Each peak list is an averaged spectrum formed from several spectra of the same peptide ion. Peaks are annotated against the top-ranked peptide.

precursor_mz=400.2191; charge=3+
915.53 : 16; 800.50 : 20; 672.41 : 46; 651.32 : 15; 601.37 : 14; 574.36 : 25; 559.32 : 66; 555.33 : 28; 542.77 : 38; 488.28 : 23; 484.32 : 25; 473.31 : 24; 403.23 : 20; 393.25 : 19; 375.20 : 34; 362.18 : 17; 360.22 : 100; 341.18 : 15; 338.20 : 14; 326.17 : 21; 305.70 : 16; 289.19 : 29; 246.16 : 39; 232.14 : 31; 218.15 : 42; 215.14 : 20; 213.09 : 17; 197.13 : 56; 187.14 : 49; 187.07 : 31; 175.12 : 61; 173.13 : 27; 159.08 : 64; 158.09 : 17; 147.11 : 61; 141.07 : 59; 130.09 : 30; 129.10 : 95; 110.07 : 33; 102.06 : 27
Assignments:
- imm(E), 102.06
- y1-NH3, 158.09
- a2, 159.08
- y1, 175.12
- b2, 187.07
- y2, 246.16
- y9+++, 338.20
- int. PDK, 341.18
- y3, 375.20
- y4, 488.28
- y5, 559.32
- y6, 672.41
- y7, 800.50
- y8, 915.53
Sequence: GEPDKLAIEAR (0.99)
Chemical formula: C51H87N15O18; Monoisotopic mass: 1197.6354 Da; Share of listed intensity explained: 34%; Backbone bonds with an ion: 9 of 10; Protein: Putative oxidoreductase AegA (aegA, P37127); Taxon: Escherichia coli

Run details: The sample comes from Escherichia coli. Fragmentation technique: HCD.